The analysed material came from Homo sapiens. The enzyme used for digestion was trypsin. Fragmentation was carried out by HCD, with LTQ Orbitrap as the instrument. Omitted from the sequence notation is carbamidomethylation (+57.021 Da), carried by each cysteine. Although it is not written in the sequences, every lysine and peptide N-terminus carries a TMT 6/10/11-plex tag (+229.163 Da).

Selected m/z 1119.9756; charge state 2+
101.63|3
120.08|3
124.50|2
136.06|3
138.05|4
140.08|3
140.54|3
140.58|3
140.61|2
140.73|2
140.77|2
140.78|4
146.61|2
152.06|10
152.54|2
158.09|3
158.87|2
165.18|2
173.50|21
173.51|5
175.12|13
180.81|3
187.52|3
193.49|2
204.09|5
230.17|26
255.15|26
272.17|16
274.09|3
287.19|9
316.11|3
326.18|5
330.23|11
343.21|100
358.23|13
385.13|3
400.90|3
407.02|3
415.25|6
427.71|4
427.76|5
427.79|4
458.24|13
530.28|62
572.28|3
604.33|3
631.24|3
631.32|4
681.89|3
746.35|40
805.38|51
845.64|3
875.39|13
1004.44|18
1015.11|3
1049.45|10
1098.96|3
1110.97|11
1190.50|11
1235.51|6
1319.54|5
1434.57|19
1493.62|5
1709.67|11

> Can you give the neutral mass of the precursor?
2237.937 Da, calculated as (m/z − 1.00728) × 2.

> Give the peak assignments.
175.12: y1+ +R, 272.17: y2+ +P, 343.21: y3+ +A, 458.24: y4+ +D, 805.38: y7+ +AFE, 1049.45: y9+ +ED, 1235.51: y11+ +GE, 1493.62: y13+ +EE, 1709.67: y15+ +TD, 287.19: b1+ +G, 358.23: b2+ +A, 415.25: b3+ +G, 530.28: b4+ +D, 631.32: b5+ +T, 746.35: b6+ +D, 875.39: b7+ +E, 1004.44: b8+ +E, 1190.50: b10+ +GE, 1319.54: b11+ +E, 1434.57: b12+ +D, 158.09: y1-NH3+, 255.15: y2-NH3+, 326.18: y3-NH3+, 330.23: a2+, 1110.97: parent-H2O++, 316.11: internal EEG, 120.08: immonium F, 230.17: tag ion

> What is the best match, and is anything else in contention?
GAGDTDEEGEEDAFEDAPR (high)

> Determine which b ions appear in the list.
b1, b2, b3, b4, b5, b6, b7, b8, b10, b11 and b12.

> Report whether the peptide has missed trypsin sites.
Zero missed sites.

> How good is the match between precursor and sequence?
Against the calculated m/z of 1119.9772, the error is -1.5 ppm.